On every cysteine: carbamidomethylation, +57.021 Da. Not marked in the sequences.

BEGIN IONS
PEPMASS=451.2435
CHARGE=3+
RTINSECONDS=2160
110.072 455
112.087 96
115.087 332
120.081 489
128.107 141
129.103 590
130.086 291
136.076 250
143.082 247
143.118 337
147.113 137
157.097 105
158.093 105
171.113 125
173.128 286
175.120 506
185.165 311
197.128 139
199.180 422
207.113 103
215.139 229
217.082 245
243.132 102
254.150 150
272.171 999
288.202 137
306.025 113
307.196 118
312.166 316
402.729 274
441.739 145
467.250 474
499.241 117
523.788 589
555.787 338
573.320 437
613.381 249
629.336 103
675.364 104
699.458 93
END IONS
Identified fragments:
* 175.120 = y1 +R
* 499.241 = y8++
* 555.787 = y9++ +L
* 143.082 = b2 +AA
* 158.093 = y1-NH3
* 467.250 = y8-CH4SO++
* 523.788 = y9-CH4SO++
* 115.087 = a2
* 112.087 = immonium R-NH3
* 120.081 = immonium F
Call: AAVLEAM[Oxidation]TAFRR, probability 90%
Modifications: oxidation on M7
Molecular formula: C58H98N18O17S
Calculated monoisotopic mass: 1350.7078 Da
Error: +0.6 ppm
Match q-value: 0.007
Protein match: Delta-aminolevulinic acid dehydratase (ALAD, P13716)
Species: Homo sapiens
Measured neutral mass: 1350.709 Da
Stretches of unproven order: E5-R11

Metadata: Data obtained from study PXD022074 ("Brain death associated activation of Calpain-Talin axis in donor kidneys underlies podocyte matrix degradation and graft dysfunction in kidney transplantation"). The sample was prepared from Homo sapiens. Peptides were generated by digestion with trypsin. Acquisition was done on Q Exactive HF.